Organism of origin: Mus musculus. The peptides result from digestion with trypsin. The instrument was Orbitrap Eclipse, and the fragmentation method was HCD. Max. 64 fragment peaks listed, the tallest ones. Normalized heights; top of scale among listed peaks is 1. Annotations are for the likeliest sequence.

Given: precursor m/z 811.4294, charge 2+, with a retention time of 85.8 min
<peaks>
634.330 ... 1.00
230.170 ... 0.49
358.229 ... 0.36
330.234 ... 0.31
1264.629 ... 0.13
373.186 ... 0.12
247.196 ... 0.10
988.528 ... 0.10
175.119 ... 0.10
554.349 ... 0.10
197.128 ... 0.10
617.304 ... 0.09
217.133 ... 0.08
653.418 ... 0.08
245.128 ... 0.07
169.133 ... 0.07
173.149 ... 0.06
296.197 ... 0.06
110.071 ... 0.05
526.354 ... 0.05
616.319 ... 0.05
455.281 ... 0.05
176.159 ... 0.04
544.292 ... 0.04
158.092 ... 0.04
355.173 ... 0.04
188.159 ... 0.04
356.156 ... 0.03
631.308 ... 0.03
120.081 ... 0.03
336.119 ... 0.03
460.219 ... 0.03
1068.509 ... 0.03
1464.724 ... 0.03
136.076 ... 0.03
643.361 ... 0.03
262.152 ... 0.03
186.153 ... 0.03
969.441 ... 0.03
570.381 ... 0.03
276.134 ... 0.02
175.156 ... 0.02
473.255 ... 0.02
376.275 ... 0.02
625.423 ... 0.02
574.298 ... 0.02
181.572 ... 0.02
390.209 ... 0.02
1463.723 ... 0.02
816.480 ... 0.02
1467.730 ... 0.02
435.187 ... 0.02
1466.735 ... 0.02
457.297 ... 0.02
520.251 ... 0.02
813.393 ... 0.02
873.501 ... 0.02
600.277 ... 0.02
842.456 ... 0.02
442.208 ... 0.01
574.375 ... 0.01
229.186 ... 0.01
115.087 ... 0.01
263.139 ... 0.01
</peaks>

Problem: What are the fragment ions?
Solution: F immonium = 120.081 | Y immonium = 136.076 | y1-NH3 = 158.092 | int. PV-CO = 169.133 | y1 = 175.119 | int. PV = 197.128 | int. PF-CO = 217.133 | intact tag = 230.170 | int. PF = 245.128 | y2 = 262.152 | int. VY = 263.139 | int. FQ = 276.134 | int. PVV = 296.197 | a1 = 330.234 | int. YGD = 336.119 | b1 = 358.229 | y3-NH3 = 373.186 | y3 = 390.209 | int. VYGD = 435.187 | b2 = 455.281 | int. PFQS = 460.219 | y4-NH3 = 520.251 | a3 = 526.354 | b3 = 554.349 | y5-H2O = 616.319 | y5-NH3 = 617.304 | a4 = 625.423 | int. PVVYGD = 631.308 | y5 = 634.330 | b4 = 653.418 | b5 = 816.480 | b6 = 873.501 | y8 = 969.441 | b7 = 988.528 | y9 = 1068.509 | y11 = 1264.629

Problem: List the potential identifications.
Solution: (tmt)-QPVVYGDPFQSR
Posterior probability: 99%
Not ruled out: none found
Apparently also in the isolation window: (tmt)-GADAVAQISAHYGGVQEIC(cam)TR (3+), giving b3 = 473.255 | b4 = 544.292 | b5 = 643.361 | b7 = 842.456